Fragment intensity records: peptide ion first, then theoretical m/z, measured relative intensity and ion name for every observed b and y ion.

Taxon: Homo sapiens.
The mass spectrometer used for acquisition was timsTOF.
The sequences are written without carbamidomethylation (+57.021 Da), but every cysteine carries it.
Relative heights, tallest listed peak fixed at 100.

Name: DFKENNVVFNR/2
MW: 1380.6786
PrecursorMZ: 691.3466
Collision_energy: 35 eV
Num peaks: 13
289.1619 29 y(2)
436.2303 47 y(3)
520.2402 34 b(4)
535.2987 100 y(4)
634.2831 29 b(5)
634.3671 86 y(5)
748.3260 11 b(6)
748.4100 47 y(6)
847.3945 31 b(7)
862.4530 65 y(7)
946.4629 29 b(8)
991.4955 23 y(8)
1119.5906 32 y(9)

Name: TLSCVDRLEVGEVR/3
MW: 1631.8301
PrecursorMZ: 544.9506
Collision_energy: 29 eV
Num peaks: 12
460.2514 16 y(4)
479.2774 22 y(8) 2+
536.7909 14 y(9) 2+
559.3198 17 y(5)
586.3251 12 y(10) 2+
666.3405 30 y(11) 2+
688.3624 31 y(6)
709.8564 100 y(12) 2+
766.3985 9 y(13) 2+
801.4465 14 y(7)
832.3982 7 b(7)
1074.5248 9 b(9)

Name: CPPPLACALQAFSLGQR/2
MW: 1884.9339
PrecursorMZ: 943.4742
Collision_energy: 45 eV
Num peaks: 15
355.1435 95 b(3)
360.1990 80 y(3)
560.3151 98 y(5)
636.3174 100 b(6)
707.3835 63 y(6)
778.4206 21 y(7)
796.3480 12 b(7)
867.3851 63 b(8)
906.4792 53 y(8)
980.4692 26 b(9)
1019.5632 50 y(9)
1090.6003 26 y(10)
1250.6310 37 y(11)
1326.6333 31 b(12)
1531.8049 53 y(14)

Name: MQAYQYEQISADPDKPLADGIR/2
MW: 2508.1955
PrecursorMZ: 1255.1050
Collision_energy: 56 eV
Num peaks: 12
331.1435 67 b(3)
345.2245 69 y(3)
460.2514 44 y(4)
531.2885 85 y(5)
622.2654 100 b(5)
741.4254 33 y(7)
869.5203 17 y(8)
914.3713 29 b(7)
1042.4298 32 b(8)
1081.6000 16 y(10)
1155.5139 49 b(9)
1428.6100 47 b(12)

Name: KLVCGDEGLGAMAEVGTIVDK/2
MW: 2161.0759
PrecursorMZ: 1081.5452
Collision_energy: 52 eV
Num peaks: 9
501.2854 54 b(4)
632.3614 100 y(6)
673.3338 24 b(6)
802.3763 43 b(7)
859.3978 49 b(8)
931.5095 25 y(9)
972.4819 19 b(9)
1029.5034 81 b(10)
1190.6085 85 y(12)

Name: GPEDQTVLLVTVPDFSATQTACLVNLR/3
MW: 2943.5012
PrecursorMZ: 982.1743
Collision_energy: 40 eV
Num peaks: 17
399.1510 81 b(4)
402.2459 42 y(3)
501.3144 44 y(4)
527.2096 57 b(5)
614.3984 38 y(5)
727.3257 35 b(7)
774.4291 22 y(6)
840.4098 10 b(8)
845.4662 60 y(7)
846.9223 49 y(15) 2+
896.4565 100 y(16) 2+
946.5139 55 y(8)
946.9803 69 y(17) 2+
953.4938 24 b(9)
1052.5623 30 b(10)
1175.6201 66 y(10)
1252.6783 7 b(12)

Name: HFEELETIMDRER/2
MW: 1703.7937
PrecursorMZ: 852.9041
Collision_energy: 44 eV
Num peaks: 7
414.1772 67 b(3)
460.2627 100 y(3)
543.2198 62 b(4)
706.3301 20 y(5)
785.3464 45 b(6)
819.4141 41 y(6)
1049.5044 50 y(8)

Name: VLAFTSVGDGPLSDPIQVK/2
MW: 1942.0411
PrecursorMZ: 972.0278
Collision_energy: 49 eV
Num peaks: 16
284.1969 71 b(3)
374.2398 66 y(3)
584.3766 73 y(5)
619.3450 97 b(6)
699.4036 52 y(6)
718.4134 92 b(7)
775.4349 67 b(8)
786.4356 89 y(7)
890.4618 73 b(9)
947.4833 11 b(10)
996.5724 92 y(9)
1053.5939 100 y(10)
1157.6201 70 b(12)
1168.6208 33 y(11)
1225.6423 98 y(12)
1324.7107 43 y(13)

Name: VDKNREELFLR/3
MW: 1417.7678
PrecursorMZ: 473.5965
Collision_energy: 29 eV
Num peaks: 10
435.2714 59 y(3)
538.7960 62 y(8) 2+
548.3555 59 y(4)
602.8435 100 y(9) 2+
660.3569 92 y(10) 2+
677.3981 19 y(5)
742.3842 69 b(6)
806.4407 38 y(6)
871.4268 31 b(7)
962.5418 44 y(7)

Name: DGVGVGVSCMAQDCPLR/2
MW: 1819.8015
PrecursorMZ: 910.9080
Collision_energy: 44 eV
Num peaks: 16
288.2030 47 y(2)
329.1456 99 b(4)
385.2558 35 y(3)
428.2140 49 b(5)
485.2354 86 b(6)
545.2864 48 y(4)
584.3038 79 b(7)
660.3134 40 y(5)
671.3359 62 b(8)
788.3719 27 y(6)
831.3665 56 b(9)
859.4091 63 y(7)
990.4495 74 y(8)
1033.4441 55 b(11)
1237.5122 100 y(10)
1393.6021 67 y(12)

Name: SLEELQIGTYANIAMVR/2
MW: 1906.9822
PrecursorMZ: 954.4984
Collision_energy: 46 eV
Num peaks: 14
201.1234 75 b(2)
330.1660 83 b(3)
405.2278 100 y(3)
459.2086 40 b(4)
476.2650 67 y(4)
572.2926 68 b(5)
700.3512 66 b(6)
813.4352 72 b(7)
937.4924 64 y(8)
971.5044 59 b(9)
1038.5400 57 y(9)
1095.5615 25 y(10)
1208.6456 50 y(11)
1336.7042 26 y(12)